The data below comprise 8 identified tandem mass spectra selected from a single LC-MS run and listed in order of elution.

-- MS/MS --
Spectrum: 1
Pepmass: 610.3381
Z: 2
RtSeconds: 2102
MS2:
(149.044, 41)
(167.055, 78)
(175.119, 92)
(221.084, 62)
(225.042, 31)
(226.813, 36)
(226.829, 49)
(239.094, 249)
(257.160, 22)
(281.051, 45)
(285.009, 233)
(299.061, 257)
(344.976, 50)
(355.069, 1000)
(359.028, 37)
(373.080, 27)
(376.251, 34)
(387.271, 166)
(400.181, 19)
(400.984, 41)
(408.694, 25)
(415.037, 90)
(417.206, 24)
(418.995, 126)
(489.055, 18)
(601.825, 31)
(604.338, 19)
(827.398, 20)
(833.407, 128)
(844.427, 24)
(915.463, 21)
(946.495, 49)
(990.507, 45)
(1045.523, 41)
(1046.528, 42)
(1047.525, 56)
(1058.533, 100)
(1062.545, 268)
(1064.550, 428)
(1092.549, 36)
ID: (tmtpro)-ANNNDLVR
Reliability: 90%
Fragment assignments: y1 175.119, y2-NH3 257.160, b1 376.251, y3 387.271, prec-NH3²⁺ 601.825, b3 604.338, y7-NH3 827.398, b5 833.407, y7 844.427, b6 946.495

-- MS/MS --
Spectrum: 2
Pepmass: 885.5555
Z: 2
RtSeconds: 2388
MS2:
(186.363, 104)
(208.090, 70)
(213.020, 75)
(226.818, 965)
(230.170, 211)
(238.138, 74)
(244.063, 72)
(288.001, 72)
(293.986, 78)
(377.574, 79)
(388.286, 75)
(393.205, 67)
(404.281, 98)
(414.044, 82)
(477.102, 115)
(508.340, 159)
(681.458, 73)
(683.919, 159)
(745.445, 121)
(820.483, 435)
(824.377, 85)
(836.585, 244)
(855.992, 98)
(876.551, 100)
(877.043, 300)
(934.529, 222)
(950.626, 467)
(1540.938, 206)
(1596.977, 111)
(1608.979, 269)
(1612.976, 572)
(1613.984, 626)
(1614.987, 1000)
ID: (tmtpro)-VK(tmtpro)NPNTGK(tmtpro)
Reliability: 95%
Fragment assignments: b1 404.281, y2 508.340, y7²⁺ 683.919, y5 820.483, b2 836.585, prec-H2O²⁺ 876.551, prec-NH3²⁺ 877.043, y6 934.529, b3 950.626

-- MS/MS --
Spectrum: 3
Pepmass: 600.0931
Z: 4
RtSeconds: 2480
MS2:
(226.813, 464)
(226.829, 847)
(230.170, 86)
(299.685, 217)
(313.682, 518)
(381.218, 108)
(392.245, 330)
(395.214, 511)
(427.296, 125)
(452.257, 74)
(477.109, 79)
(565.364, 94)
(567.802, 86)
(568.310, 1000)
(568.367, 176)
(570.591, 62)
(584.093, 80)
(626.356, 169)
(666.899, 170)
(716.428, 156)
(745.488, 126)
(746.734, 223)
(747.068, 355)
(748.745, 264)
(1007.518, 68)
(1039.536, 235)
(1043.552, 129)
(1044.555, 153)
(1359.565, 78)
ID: (tmtpro)-SPHYIVM(ox)NDK(tmtpro)K(tmtpro)H
Reliability: 90%
Fragment assignments: b3²⁺ 313.682, b1 392.245, b4²⁺ 395.214, prec-CH4SO⁴⁺ 584.093, b3 626.356

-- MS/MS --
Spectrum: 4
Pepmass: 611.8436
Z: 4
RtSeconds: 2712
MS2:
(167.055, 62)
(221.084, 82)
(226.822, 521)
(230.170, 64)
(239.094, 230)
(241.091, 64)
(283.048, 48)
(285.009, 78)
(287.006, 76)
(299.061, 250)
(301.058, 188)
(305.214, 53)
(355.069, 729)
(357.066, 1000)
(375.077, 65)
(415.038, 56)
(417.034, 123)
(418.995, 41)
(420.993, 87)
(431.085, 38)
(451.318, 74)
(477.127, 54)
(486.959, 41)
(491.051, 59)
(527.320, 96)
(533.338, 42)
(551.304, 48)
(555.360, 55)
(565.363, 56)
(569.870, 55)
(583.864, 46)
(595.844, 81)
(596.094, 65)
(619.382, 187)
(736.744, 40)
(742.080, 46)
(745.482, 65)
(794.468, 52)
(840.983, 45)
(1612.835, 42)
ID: (tmtpro)-K(tmtpro)ANMLAHM(ox)ETQNK(tmtpro)
Reliability: 90%
Fragment assignments: intact tag 305.214, y1 451.318, b4²⁺ 527.320, y2 565.363, b5²⁺ 583.864, prec-CH4SO⁴⁺ 595.844, prec-CH4SO⁴⁺ 13C 596.094, b6²⁺ 619.382, y4 794.468

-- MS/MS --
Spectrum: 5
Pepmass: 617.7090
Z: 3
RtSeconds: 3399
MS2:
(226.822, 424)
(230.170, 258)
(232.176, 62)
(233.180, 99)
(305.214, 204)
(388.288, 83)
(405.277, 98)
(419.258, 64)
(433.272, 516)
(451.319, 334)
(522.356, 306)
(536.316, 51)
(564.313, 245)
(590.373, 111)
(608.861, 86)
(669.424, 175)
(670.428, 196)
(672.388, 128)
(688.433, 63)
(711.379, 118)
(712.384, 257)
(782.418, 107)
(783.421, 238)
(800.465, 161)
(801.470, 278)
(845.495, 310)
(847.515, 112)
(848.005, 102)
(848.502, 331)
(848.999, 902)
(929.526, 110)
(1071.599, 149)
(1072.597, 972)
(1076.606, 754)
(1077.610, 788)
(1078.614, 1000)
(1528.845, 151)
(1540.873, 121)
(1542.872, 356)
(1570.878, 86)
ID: (tmtpro)-NTLNK(tmtpro)PVIMGR
Reliability: 90%
Fragment assignments: intact tag 305.214, b1 419.258, b5²⁺ 590.373, y6 672.388, b7²⁺ 688.433

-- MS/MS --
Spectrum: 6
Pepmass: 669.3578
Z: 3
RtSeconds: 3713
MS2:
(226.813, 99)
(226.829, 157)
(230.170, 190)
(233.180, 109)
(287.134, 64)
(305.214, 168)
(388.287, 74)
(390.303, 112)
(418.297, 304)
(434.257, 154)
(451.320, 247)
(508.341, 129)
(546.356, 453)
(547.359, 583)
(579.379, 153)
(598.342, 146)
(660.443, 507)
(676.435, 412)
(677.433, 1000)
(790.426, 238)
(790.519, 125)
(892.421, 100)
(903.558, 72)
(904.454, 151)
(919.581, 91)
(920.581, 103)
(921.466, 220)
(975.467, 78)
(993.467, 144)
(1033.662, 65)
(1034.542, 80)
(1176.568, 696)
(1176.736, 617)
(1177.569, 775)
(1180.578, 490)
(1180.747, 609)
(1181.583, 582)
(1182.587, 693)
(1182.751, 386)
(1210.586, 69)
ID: (tmtpro)-ELDDDTLASYQK(tmtpro)
Reliability: 90%
Fragment assignments: intact tag 305.214, b1 434.257, y1 451.320, y2 579.379, b5 892.421, b6-H2O 975.467, b6 993.467

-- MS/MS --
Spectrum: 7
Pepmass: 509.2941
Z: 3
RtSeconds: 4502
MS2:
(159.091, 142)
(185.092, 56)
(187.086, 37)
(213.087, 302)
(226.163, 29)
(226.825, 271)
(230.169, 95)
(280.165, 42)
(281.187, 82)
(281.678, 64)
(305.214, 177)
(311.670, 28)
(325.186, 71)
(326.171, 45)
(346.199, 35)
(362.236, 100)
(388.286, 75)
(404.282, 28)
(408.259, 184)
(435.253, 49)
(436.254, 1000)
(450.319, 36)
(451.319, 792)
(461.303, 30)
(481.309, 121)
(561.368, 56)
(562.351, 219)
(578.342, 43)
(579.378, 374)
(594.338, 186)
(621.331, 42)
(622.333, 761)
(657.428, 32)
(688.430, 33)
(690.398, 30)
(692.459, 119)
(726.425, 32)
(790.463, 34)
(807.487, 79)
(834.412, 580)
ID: (tmtpro)-MWPDLQK(tmtpro)
Reliability: 99%
Fragment assignments: W immonium 159.091, int. PD-CO 185.092, int. PD 213.087, y1²⁺ 226.163, y2-NH3²⁺ 281.678, intact tag 305.214, int. PDL 326.171, a1 408.259, b1 436.254, y1 451.319, y2-H2O 561.368, y2-NH3 562.351, y2 579.378, a2 594.338, b2 622.333, y3 692.459, y4-NH3 790.463, y4 807.487, b4 834.412

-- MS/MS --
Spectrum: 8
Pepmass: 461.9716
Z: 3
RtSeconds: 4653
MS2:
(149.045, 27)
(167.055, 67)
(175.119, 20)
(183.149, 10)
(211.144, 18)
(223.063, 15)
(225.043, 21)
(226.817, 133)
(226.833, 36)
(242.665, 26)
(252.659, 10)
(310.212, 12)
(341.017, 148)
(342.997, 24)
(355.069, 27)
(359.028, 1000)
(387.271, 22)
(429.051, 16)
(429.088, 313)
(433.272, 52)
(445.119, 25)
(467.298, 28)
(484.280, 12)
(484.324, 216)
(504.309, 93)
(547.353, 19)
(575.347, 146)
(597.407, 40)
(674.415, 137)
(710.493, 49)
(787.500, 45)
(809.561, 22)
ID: (tmtpro)-QAAVLIPIVR
Reliability: 99%
Fragment assignments: y1 175.119, y4²⁺ 242.665, int. PIV 310.212, y3 387.271, b1 433.272, y4-NH3 467.298, y4 484.324, b2 504.309, a3 547.353, b3 575.347, y5 597.407, b4 674.415, y6 710.493, b5 787.500, y7 809.561

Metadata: Protein cleavage by trypsin. MS instrument: Orbitrap Fusion Lumos.